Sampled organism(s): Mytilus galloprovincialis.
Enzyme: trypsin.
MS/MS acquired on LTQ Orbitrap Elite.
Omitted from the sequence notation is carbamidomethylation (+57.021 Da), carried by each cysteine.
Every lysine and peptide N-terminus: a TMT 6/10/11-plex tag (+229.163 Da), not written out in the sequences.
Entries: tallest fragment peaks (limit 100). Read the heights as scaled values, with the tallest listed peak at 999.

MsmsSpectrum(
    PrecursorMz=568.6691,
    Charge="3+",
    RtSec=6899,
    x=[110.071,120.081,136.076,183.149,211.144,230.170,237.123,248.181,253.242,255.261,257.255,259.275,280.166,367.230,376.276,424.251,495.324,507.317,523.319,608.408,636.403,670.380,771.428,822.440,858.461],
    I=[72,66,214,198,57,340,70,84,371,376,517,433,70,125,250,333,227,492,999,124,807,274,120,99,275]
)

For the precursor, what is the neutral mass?
1702.985 Da, which is the difference m/z − 1.00728 multiplied by 3.

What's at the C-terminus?
Lysine, K.

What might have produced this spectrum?
HGVIPLSTYMK
Confidence in the match: 99%

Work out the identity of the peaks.
y1 376.276
y2 507.317
y3 670.380
y4 771.428
y5 858.461
b1 367.230
b2 424.251
b3 523.319
b4 636.403
a3 495.324
a4 608.408
internal IP-CO 183.149
internal IP 211.144
Imm-H 110.071
Imm-Y 136.076
tag ion 230.170

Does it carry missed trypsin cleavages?
No, none.